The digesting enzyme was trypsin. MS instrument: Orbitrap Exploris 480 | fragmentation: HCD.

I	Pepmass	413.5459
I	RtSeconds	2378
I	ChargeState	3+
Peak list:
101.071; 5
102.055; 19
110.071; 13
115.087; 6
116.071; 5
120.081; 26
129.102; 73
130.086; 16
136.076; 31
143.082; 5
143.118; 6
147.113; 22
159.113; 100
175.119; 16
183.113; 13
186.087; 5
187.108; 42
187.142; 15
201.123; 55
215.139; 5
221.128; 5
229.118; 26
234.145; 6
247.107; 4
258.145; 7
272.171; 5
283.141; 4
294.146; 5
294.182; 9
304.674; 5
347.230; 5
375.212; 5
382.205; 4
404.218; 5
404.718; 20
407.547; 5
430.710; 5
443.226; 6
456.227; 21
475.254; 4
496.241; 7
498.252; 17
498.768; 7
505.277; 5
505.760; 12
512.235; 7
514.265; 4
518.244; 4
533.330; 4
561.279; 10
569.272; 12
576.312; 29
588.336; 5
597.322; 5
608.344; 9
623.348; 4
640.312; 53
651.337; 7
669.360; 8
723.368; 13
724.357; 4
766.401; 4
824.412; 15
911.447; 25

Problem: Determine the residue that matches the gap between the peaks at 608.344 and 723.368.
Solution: The distance between the peaks is 115.024, which fits the residue mass of aspartate (D), 115.027.

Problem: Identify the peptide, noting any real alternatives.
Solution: VEVSTDGKEFK (0.99)

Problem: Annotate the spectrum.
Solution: 147.113 = y1 | 294.182 = y2 | 608.344 = y5 | 304.674 = y5²⁺ | 723.368 = y6 | 824.412 = y7 | 911.447 = y8 | 456.227 = y8²⁺ | 505.760 = y9²⁺ | 229.118 = b2 | 129.102 = y1-H2O | 130.086 = y1-NH3 | 561.279 = y10-H2O²⁺ | 498.252 = b5-H2O | 201.123 = a2 | 407.547 = prec-H2O³⁺ | 102.055 = imm. E | 120.081 = imm. F

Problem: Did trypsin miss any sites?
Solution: Yes: after K8 (1 in all).

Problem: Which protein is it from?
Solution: beta-N-acetylhexosaminidase (exo I_2, A0A6N2WNU0, Bacteroides intestinalis), residues 762 to 772 (other genes whose proteins hold it: 5).

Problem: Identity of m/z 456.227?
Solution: The annotation at m/z 456.227 is y8²⁺, which stands for the last 8 residues (STDGKEFK), charge 2+.

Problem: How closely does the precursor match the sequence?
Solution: Computed m/z 413.5470, giving -2.5 ppm error.